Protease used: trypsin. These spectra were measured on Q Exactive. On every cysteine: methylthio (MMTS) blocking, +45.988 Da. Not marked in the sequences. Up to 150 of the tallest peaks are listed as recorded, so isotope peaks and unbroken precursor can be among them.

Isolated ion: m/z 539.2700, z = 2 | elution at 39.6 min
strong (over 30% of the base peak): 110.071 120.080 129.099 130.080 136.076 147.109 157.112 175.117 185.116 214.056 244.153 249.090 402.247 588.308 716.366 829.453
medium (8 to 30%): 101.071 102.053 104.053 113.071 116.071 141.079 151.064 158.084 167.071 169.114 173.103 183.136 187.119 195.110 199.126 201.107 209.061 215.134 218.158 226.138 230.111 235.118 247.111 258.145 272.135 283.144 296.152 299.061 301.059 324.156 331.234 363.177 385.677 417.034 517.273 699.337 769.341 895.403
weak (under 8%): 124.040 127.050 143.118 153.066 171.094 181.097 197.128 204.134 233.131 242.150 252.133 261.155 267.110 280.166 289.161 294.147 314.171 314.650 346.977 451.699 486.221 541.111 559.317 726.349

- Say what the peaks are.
  y1 +R	175.117
y2 +N	289.161
y3 +I	402.247
y4 +D	517.273
y5 +A	588.308
y6 +Q	716.366
y7 +L	829.453
b2 +TM(ox)	249.090
y2-NH3	272.135
y6-NH3	699.337
imm. Q	101.071
imm. M	104.053

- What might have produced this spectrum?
  1. TM(ox)LQADINR [99%]